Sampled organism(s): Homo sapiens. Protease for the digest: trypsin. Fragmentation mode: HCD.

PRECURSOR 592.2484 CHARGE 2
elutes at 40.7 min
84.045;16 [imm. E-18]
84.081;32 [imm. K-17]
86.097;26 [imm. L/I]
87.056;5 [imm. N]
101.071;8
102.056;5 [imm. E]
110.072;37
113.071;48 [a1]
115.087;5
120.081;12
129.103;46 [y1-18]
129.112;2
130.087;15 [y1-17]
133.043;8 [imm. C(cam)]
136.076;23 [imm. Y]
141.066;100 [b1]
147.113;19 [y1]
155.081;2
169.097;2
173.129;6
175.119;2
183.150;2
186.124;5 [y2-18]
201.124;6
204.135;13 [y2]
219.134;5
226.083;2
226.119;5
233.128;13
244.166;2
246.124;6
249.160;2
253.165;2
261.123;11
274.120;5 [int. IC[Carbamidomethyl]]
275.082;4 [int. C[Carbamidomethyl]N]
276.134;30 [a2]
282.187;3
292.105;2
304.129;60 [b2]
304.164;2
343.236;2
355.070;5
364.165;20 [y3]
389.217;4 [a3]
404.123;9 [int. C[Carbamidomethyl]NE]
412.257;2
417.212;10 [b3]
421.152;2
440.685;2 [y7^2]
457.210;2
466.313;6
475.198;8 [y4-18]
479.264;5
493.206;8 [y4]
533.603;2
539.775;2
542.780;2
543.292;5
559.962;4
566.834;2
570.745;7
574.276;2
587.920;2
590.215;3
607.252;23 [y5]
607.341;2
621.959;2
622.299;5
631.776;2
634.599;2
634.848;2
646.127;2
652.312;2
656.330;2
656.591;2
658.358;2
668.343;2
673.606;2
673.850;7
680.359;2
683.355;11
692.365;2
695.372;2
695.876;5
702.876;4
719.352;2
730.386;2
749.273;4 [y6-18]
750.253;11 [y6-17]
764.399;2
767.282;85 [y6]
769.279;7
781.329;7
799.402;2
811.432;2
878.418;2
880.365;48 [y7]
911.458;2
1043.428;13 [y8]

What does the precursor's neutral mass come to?
M = (m/z − 1.00728) × 2 = 1182.482 Da.

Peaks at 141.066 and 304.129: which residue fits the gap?
With a residue mass of 163.063, tyrosine (Y) matches the gap of 163.063.

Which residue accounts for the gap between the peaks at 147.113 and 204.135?
The distance between the peaks is 57.022, which fits the residue mass of glycine (G), 57.021.

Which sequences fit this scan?
* [Carbamyl]-PYIC[Carbamidomethyl]NEC[Carbamidomethyl]GK, 0.98